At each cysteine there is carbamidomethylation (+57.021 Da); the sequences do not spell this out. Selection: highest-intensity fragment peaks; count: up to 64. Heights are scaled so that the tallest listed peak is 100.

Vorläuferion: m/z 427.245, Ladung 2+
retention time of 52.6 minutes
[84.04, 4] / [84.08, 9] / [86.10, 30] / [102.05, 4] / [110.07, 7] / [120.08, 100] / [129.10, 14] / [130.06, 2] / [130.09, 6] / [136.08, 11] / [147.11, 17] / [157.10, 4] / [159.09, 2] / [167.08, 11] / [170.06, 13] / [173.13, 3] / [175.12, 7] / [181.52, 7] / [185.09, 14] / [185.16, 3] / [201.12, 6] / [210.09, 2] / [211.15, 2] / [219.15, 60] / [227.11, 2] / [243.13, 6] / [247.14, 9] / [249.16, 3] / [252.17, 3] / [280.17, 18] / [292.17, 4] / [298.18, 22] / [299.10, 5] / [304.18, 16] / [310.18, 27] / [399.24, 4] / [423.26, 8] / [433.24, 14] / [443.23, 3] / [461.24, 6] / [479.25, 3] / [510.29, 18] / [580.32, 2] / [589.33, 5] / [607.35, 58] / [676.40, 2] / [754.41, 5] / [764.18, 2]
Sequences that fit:
#1 VFPSLYK (0.99)
Molecular formula: C43H64N8O10 | Monoisotopic mass: 852.4745 Da | Intensity explained: 83% | Bond coverage: 6 of 6 | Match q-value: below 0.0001 | Neutral mass: 852.475 Da | Residues whose order the peaks leave open: none
Fragment annotation:
[84.04, 4] none / [84.08, 9] K-NH3 immonium / [86.10, 30] L/I immonium / [102.05, 4] none / [110.07, 7] none / [120.08, 100] F immonium / [129.10, 14] y1-H2O / [130.06, 2] none / [130.09, 6] y1-NH3 / [136.08, 11] Y immonium / [147.11, 17] y1 / [157.10, 4] internal PS-CO / [159.09, 2] none / [167.08, 11] internal PS-H2O / [170.06, 13] none / [173.13, 3] internal SL-CO / [175.12, 7] none / [181.52, 7] none / [185.09, 14] internal PS / [185.16, 3] none / [201.12, 6] internal SL / [210.09, 2] none / [211.15, 2] none / [219.15, 60] a2 / [227.11, 2] none / [243.13, 6] none / [247.14, 9] b2 / [249.16, 3] none / [252.17, 3] none / [280.17, 18] internal PSL-H2O / [292.17, 4] y2-H2O / [298.18, 22] internal PSL / [299.10, 5] none / [304.18, 16] y5²⁺ / [310.18, 27] y2 / [399.24, 4] none / [423.26, 8] y3 / [433.24, 14] none / [443.23, 3] none / [461.24, 6] internal PSLY / [479.25, 3] none / [510.29, 18] y4 / [580.32, 2] none / [589.33, 5] y5-H2O / [607.35, 58] y5 / [676.40, 2] none / [754.41, 5] y6 / [764.18, 2] none

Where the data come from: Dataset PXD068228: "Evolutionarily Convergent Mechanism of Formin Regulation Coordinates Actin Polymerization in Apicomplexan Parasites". Derived from Toxoplasma gondii ME49. Recorded for this sample: strain: ME49; extract: in-gel tryptic digest. enzyme=trypsin. Run on Orbitrap Eclipse.